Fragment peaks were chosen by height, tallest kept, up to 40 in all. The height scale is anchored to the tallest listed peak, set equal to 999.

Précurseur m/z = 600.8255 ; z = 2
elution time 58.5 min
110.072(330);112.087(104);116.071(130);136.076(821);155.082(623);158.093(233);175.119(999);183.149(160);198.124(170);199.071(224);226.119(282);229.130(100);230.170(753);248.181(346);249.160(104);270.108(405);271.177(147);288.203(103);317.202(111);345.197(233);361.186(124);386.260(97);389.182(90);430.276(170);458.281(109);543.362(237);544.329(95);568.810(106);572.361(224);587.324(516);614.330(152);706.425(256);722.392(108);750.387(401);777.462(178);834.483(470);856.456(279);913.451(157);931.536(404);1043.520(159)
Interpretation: (+229.16)-DLEYYLR
Confidence in the match: almost certain
Elemental formula: C53[13C]4H86N11[15N]O16 | Error: -2.1 ppm | Share of listed intensity explained: 49% | Bonds covered: 6 of 6 | Taxon: Synechococcus sp. | Neutral mass: 1199.636 Da
Annotated peaks:
- y1, 175.119
- y2, 288.203
- y4, 614.330
- y6, 856.456
- b1, 345.197
- b2, 458.281
- b3, 587.324
- b4, 750.387
- b5, 913.451
- y1-NH3, 158.093
- y2-NH3, 271.177
- a1, 317.202
- a4, 722.392
- imm(R-NH3), 112.087
- imm(Y), 136.076
- whole tag, 230.170

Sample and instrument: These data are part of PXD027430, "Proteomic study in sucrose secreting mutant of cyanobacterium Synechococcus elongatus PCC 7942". Biological source: Synechococcus elongatus PCC 7942 = FACHB-805. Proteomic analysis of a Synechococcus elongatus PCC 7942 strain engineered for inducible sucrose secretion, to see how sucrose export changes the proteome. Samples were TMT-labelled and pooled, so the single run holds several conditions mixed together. Protein pellets digested with trypsin in ammonium bicarbonate/trifluoroethanol after TCEP/iodoacetamide; C18 StageTip cleanup; TMT labelling, pooled, SepPak cleanup; nanoLC C18 125 min gradient; Q Exactive HF-X, top-10 HCD. Sample details: strain: PCC 7942. Cleaved with trypsin.